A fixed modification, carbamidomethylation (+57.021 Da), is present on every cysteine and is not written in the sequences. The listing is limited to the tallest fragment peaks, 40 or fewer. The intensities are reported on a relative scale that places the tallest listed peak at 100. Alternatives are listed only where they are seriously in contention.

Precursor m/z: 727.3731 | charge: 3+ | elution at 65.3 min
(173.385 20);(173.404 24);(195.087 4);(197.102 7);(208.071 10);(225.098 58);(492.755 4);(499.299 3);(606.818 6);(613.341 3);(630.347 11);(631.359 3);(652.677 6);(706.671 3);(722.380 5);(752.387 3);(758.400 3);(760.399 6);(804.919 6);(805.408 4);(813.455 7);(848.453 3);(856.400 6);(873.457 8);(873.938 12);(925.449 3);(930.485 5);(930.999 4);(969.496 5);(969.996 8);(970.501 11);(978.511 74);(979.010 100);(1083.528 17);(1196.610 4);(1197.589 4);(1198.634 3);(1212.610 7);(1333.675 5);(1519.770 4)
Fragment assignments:
mz,ion
856.40,y7
969.50,y8 +I
1083.53,y9 +N
1196.61,y10 +I
1333.68,y11 +H
978.51,y17(2+)
652.68,y17(3+)
225.10,b2 +SH
492.76,b9(2+)
970.00,y17-NH3(2+)
197.10,a2
970.50,y17-NH3(2+) isotope
979.01,y17(2+) isotope
Peptide: SHPIVQGQHININSFTMTR
Estimated confidence: highly likely
PTMs: none; Formula: C94H150N30O28S; Mass error: +0.8 ppm; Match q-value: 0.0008; Protein match: WD40-like Beta Propeller Repeat protein (FEAC_03170, A0A0D8FXK3); Position in protein: 117-135; Order not fixed by the main ion series: S1-H2, P3-Q8, N13-R19

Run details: Sample organism: Ferrimicrobium acidiphilum DSM 19497. Experimental condition: run type: fraction series; strain: DSM 19497; material: cells; fraction: basic reverse phase fraction 01. Protease for the digest: trypsin. Instrument: Orbitrap Fusion (fragmentation by HCD).